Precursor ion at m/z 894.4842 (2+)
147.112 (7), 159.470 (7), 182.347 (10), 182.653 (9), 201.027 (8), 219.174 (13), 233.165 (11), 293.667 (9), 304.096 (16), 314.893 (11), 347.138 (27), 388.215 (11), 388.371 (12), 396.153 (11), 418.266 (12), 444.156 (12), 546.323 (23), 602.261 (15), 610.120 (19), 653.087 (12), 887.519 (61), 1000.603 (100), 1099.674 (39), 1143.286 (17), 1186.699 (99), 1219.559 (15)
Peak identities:
- 147.112: y1
- 304.096: b3
- 418.266: y4
- 546.323: y5
- 602.261: b6
- 887.519: y8
- 1000.603: y9
- 1099.674: y10
- 1186.699: y11
First choice: MDGANLSVLLVEQALSK [99%]
Error: +2.2 ppm
Backbone bonds with an ion: 8 of 16
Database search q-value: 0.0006
Protein match: Staphylococcal nuclease domain-containing protein 1 (Snd1, Q78PY7)
Position in protein: 613-629
Protein's organism: Mus musculus
Termini: one end was not made by the enzyme

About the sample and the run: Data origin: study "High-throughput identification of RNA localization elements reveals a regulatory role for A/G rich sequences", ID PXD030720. The sample material stems from Mus musculus. Sample conditions: material: RNA pull-down eluate from differentiated neuronal cell lysate; extract: desthiobiotinylated RNA affinity purification. The protease used was trypsin. The mass spectrometer was Q Exactive HF. The software merged each recognised isotope cluster into one peak at charge 1.